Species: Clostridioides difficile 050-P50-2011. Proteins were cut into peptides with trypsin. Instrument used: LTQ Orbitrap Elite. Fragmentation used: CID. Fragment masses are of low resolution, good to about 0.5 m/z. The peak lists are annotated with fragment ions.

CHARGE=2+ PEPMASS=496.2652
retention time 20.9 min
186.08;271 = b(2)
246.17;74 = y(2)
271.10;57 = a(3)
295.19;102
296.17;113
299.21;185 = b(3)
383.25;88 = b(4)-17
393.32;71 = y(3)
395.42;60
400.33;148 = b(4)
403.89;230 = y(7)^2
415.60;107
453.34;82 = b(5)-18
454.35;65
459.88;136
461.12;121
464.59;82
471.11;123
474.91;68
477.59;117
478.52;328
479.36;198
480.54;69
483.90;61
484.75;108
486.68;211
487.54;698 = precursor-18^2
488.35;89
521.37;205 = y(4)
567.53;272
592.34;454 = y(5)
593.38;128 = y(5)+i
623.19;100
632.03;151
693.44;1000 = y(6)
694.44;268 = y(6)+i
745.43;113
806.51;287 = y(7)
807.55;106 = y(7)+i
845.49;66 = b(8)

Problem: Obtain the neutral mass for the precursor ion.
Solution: Result 990.516 Da; calc: (m/z − 1.00728) × 2.

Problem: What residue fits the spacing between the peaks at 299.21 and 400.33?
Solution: The residue mass of threonine (T) is 101.05, which matches the gap of 101.12.

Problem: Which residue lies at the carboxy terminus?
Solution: Lysine [K].

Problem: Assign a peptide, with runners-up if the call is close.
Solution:
- ANITAQM[Oxidation]VK [0.99]

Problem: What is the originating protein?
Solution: Elongation factor Ts (tsf, Q185S9), residues 2 to 10.

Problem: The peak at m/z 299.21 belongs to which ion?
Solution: m/z 299.21 is due to b(3), that is, the first 3 residues (ANI), charge 1+.

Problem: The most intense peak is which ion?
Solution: The peak at m/z 693.44 is y(6): the last 6 residues (TAQMVK), charge 1+.